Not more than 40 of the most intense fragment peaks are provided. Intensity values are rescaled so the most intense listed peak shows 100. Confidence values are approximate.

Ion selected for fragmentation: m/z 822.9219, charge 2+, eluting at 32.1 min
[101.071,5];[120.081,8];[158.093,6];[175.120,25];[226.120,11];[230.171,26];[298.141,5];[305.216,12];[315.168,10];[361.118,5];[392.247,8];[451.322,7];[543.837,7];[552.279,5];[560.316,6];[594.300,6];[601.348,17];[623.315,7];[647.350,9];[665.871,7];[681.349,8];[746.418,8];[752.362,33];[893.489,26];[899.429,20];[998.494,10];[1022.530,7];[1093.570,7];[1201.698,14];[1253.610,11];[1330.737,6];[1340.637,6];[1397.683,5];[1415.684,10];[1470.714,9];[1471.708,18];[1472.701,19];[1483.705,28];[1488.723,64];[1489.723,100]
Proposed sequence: (tmtpro)-SC(cam)AEFVSGSQLR, probability 99%
PTMs: a TMTpro tag on the N-terminus and carbamidomethylation on C2 | Chemical formula: C63[13C]7H114N18[15N]2O23S | Monoisotopic mass: 1643.8262 Da | Intensity explained: 38% | Bonds covered: 8 of 11 | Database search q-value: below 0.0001 | From protein: ATP synthase peripheral stalk subunit d, mitochondrial (Atp5pd, Q9DCX2) | Location: 100-111 | Species: Mus musculus | Measured neutral mass: 1643.829 Da | Order taken from the database: G8-L11
Fragment ions: 101.07 immonium Q; 120.08 immonium F; 158.09 y1-NH3; 175.12 y1; 305.22 whole tag; 361.12 int. C(cam)AE; 392.25 b1; 552.28 b2; 560.32 y5; 623.32 b3; 647.35 y6; 746.42 y7; 752.36 b4; 893.49 y8; 899.43 b5; 998.49 b6; 1022.53 y9; 1093.57 y10; 1253.61 y11; 1470.71 b11

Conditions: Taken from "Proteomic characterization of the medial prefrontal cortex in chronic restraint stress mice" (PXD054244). The biological material was derived from Mus musculus. Conditions of this sample: material: medial prefrontal cortex. The digestion used trypsin. Note that the instrument was Orbitrap Fusion Lumos.